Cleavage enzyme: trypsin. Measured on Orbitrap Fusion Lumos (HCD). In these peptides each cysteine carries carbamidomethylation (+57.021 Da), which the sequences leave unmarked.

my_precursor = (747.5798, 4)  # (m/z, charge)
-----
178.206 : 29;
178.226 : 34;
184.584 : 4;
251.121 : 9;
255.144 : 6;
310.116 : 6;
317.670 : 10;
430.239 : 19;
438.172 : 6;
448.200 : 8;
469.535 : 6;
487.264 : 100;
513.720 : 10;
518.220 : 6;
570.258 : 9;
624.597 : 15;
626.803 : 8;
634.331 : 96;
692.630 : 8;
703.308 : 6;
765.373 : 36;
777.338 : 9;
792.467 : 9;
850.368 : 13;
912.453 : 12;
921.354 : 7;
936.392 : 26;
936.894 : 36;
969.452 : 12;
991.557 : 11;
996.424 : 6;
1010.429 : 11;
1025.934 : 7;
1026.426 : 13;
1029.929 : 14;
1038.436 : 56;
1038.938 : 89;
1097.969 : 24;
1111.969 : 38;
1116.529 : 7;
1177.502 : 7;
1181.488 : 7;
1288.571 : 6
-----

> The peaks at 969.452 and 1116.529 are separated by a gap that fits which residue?
Taking the difference yields 147.077, in agreement with phenylalanine (F), residue mass 147.068.

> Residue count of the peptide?
27 amino acid residues.

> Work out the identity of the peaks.
255.144 is y2-NH3, 310.116 is b3, 317.670 is y6++, 430.239 is y4, 438.172 is b4, 487.264 is y5, 518.220 is b14+++, 624.597 is b17+++, 634.331 is y6, 692.630 is b19+++, 703.308 is b13++, 765.373 is y7, 850.368 is b15++, 912.453 is y8, 921.354 is b9, 936.392 is b17++, 936.894 is b17++ iso1, 969.452 is y9, 1029.929 is b19-NH3++, 1038.436 is b19++, 1038.938 is b19++ iso1, 1111.969 is b20++, 1116.529 is y10, 1177.502 is b21++, 1181.488 is b11, 1288.571 is y12

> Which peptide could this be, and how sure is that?
- DGHQSSHGDIFSHFFGDFGFMFGGTPR	very strong